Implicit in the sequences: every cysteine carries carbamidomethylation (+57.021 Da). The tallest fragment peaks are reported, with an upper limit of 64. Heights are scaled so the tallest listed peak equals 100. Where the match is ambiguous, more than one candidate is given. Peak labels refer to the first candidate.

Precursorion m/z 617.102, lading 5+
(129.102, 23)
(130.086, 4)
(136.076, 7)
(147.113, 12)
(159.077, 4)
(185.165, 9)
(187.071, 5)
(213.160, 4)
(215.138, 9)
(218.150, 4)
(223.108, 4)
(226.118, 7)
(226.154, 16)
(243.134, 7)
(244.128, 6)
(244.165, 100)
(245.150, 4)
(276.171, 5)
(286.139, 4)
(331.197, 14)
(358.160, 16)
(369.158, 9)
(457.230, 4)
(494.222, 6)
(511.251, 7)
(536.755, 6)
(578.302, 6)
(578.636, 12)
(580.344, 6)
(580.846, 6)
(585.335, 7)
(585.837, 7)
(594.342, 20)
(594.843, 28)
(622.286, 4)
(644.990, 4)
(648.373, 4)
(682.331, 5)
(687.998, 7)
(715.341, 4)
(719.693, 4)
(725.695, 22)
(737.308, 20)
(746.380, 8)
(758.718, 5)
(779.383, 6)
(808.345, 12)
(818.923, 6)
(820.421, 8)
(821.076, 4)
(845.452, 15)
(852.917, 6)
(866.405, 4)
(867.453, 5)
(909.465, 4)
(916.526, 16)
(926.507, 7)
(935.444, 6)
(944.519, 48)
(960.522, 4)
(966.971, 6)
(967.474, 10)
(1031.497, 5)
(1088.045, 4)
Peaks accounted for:
- y1-H2O, 129.102
- y1-NH3, 130.086
- imm(Y), 136.076
- y1, 147.113
- internal DA-CO, 159.077
- internal VL-CO, 185.165
- internal DA, 187.071
- internal VL, 213.160
- internal LE-CO, 215.138
- b2-H2O, 226.118
- y2-H2O, 226.154
- internal LE, 243.134
- b2, 244.128
- y2, 244.165
- internal FK, 276.171
- internal DAV, 286.139
- y3, 331.197
- internal LED, 358.160
- b6++, 369.158
- internal VLED, 457.230
- b4, 494.222
- y10++, 536.755
- b5, 622.286
- y17+++, 644.990
- y6, 648.373
- y18+++, 687.998
- y13++, 715.341
- y19+++, 725.695
- b6, 737.308
- y7-NH3, 746.380
- y20+++, 758.718
- y14++, 779.383
- b7, 808.345
- y8, 820.421
- y15++, 852.917
- y16++, 909.465
- y9, 935.444
- y17++, 966.971
- y17++ iso1, 967.474
- y18++, 1031.497
- y19++, 1088.045
Top candidate: DKSYQDAVLEDIFKKNDHDGDGFISPK
Match confidence: firm
Formula: C136H205N35O47
Monoisotopic mass: 3080.4727 Da
Protein match: Peptidyl-prolyl cis-trans isomerase FKBP7 (FKBP7, Q9Y680)
Measured neutral mass: 3080.474 Da

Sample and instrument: The biological source of the sample is Homo sapiens. Conditions of this sample: clinical group: histologically normal; time: fetal; material: ovary; extract: basic reversed-phase peptide fractionation; method: basic reversed-phase fractionation, LTQ Orbitrap Elite; fraction: 24. Digestion protease: trypsin. The data were collected using HCD fragmentation.